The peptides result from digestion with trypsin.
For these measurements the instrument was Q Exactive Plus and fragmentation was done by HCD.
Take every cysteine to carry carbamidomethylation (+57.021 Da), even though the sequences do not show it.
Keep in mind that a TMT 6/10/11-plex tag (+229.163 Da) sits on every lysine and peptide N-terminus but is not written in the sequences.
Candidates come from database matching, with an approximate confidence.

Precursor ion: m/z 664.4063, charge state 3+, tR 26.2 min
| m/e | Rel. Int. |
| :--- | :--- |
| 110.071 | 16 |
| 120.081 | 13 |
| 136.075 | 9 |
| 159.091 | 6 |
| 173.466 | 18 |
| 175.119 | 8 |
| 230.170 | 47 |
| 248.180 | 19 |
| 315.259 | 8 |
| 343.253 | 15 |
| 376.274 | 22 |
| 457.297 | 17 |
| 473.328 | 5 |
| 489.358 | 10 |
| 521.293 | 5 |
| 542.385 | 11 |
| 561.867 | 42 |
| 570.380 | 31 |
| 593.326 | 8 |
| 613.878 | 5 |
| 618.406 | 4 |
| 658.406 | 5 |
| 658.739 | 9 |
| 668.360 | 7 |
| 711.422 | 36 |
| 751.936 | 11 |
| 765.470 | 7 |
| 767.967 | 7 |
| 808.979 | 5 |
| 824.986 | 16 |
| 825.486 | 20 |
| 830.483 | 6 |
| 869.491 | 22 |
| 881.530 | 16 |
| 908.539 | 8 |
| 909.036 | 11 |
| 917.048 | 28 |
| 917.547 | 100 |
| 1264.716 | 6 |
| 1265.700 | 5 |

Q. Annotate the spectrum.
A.
376.27 → y1+
489.36 → y2+
618.41 → y3+
765.47 → y4+
561.87 → y5++
711.42 → y8++
767.97 → y9++
824.99 → y10++
343.25 → b1+
457.30 → b2+
570.38 → b3+
869.49 → b6+
613.88 → b7++
751.94 → b9++
315.26 → a1+
542.39 → a3+
658.41 → precursor-H2O+++
658.74 → precursor-NH3+++
120.08 → immonium F
230.17 → intact tag
825.49 → y10++ isotope

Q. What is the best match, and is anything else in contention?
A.
1) LNLPSDKFELK: confident

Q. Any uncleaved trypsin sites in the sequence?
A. 1; cleavage was missed after K7.

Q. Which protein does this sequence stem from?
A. TUG ubiquitin-like domain-containing protein (CTHT_0054180, G0SBN2, Chaetomium thermophilum), residues 36 to 46.

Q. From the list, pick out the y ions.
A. y1, y2, y3, y4, y5, y8, y9 and y10.